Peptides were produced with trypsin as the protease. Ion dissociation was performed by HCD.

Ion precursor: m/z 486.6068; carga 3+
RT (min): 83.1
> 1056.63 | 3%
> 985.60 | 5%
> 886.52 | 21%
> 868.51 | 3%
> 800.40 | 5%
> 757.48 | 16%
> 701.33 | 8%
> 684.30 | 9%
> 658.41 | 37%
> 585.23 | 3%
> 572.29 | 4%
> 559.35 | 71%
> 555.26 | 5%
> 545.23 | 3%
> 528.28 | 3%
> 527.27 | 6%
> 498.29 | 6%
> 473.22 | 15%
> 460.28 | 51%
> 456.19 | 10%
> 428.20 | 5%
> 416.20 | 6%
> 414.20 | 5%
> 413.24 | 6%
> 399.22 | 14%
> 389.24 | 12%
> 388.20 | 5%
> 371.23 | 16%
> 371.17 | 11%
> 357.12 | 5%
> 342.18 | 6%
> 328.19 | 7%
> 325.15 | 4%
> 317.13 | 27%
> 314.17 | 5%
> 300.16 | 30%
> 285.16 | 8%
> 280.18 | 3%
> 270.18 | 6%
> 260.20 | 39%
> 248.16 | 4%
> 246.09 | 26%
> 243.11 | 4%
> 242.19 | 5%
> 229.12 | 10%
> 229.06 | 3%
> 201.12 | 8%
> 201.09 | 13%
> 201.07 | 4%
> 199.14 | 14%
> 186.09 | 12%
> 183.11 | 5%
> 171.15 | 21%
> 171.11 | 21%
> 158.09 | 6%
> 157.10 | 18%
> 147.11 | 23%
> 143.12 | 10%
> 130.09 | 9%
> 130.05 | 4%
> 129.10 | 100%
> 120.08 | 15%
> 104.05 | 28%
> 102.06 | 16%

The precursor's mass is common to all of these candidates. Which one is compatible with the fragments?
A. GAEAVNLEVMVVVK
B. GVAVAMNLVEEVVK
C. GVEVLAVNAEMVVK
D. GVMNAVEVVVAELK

The answer is D.

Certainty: 99%
Peak identities:
147.11,y1
260.20,y2
389.24,y3
460.28,y4
559.35,y5
280.18,y5++
658.41,y6
757.48,y7
886.52,y8
985.60,y9
1056.63,y10
157.10,b2
473.22,b5
572.29,b6
701.33,b7
800.40,b8
130.09,y1-NH3
242.19,y2-H2O
371.23,y3-H2O
868.51,y8-H2O
456.19,b5-NH3
555.26,b6-NH3
684.30,b7-NH3
129.10,a2
143.12,internal-AV-CO
158.09,internal-NA-CO
171.11,internal-AV
171.15,internal-VV-CO
186.09,internal-NA
199.14,internal-VV
201.09,internal-AE
201.12,internal-VE-CO
229.12,internal-VE
246.09,internal-MN
270.18,internal-VVA
285.16,internal-NAV
300.16,internal-AVE
314.17,internal-AEL
317.13,internal-MNA
328.19,internal-VEV
399.22,internal-AVEV
413.24,internal-VAEL
414.20,internal-NAVE
416.20,internal-VMNA
102.06,imm E
104.05,imm M